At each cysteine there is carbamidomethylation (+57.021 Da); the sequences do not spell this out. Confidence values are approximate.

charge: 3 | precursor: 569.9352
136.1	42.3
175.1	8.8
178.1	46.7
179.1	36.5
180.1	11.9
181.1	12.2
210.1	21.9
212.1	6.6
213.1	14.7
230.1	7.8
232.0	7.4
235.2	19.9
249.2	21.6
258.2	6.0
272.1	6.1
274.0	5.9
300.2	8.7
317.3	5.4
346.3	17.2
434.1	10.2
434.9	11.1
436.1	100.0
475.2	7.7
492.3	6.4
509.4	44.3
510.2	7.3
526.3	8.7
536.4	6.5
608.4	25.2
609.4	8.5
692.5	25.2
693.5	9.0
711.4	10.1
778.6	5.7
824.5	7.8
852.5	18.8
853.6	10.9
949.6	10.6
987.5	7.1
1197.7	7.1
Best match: YLPHCGSDGIVYGNR
Estimated confidence: 0.50
Also possible: YIPHCGSDGIVYGNR, probability 0.50
I/L variants: identical fragment masses.
Fragment ions for the leading candidate:
136.1	42.3 "immonium Y"
175.1	8.8 "y1"
178.1	46.7 "unassigned"
179.1	36.5 "unassigned"
180.1	11.9 "unassigned"
181.1	12.2 "unassigned"
210.1	21.9 "unassigned"
212.1	6.6 "unassigned"
213.1	14.7 "unassigned"
230.1	7.8 "unassigned"
232.0	7.4 "unassigned"
235.2	19.9 "unassigned"
249.2	21.6 "a2"
258.2	6.0 "unassigned"
272.1	6.1 "y2-NH3"
274.0	5.9 "unassigned"
300.2	8.7 "unassigned"
317.3	5.4 "unassigned"
346.3	17.2 "y3"
434.1	10.2 "unassigned"
434.9	11.1 "unassigned"
436.1	100.0 "unassigned"
475.2	7.7 "unassigned"
492.3	6.4 "y4-NH3"
509.4	44.3 "y4"
510.2	7.3 "y4 isotope"
526.3	8.7 "unassigned"
536.4	6.5 "unassigned"
608.4	25.2 "y5"
609.4	8.5 "y5 isotope"
692.5	25.2 "unassigned"
693.5	9.0 "unassigned"
711.4	10.1 "unassigned"
778.6	5.7 "y7"
824.5	7.8 "unassigned"
852.5	18.8 "unassigned"
853.6	10.9 "unassigned"
949.6	10.6 "unassigned"
987.5	7.1 "b9"
1197.7	7.1 "y11"

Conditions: Proteolysis was carried out with trypsin. The peptide ions were fragmented by HCD. Fragment masses are of low resolution, good to about 0.5 m/z.